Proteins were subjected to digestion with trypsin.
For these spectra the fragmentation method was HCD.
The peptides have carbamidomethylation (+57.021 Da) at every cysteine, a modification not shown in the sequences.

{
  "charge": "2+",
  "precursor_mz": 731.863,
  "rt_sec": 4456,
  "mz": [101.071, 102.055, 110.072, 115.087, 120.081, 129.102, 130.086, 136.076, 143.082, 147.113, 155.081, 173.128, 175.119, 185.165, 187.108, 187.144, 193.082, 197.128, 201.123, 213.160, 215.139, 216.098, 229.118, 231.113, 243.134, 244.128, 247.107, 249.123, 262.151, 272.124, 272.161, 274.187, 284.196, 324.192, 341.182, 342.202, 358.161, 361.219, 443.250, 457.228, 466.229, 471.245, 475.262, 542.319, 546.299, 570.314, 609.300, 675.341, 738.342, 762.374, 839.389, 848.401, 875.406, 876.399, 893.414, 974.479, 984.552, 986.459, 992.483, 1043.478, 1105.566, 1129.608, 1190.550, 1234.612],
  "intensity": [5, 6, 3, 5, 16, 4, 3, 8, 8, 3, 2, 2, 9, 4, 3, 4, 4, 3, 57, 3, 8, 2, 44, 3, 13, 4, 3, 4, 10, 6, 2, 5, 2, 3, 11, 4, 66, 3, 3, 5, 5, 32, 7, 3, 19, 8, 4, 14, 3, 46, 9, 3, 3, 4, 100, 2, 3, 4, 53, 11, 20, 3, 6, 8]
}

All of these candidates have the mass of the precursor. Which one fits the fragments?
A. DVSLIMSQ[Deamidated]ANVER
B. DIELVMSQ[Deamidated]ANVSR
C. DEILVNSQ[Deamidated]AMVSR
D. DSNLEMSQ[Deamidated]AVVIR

Chosen: B (DIELVMSQ[Deamidated]ANVSR). Matched b and y ions per candidate: 2 for A, 15 for B, 9 for C and 1 for D.

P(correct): 0.99
Labelled peaks:
102.06 → imm E
175.12 → y1
185.17 → int. LV-28
187.11 → int. VS
201.12 → a2
213.16 → int. LV
215.14 → int. IE-28
229.12 → b2
243.13 → int. IE
262.15 → y2
324.19 → int. ELV-18
342.20 → int. ELV
358.16 → b3
361.22 → y3
443.25 → a4
471.25 → b4
475.26 → y4
542.32 → a5
546.30 → y5
570.31 → b5
609.30 → y11-17^2
675.34 → y6
762.37 → y7
875.41 → y8-18
893.41 → y8
974.48 → y9-18
992.48 → y9
1105.57 → y10
1234.61 → y11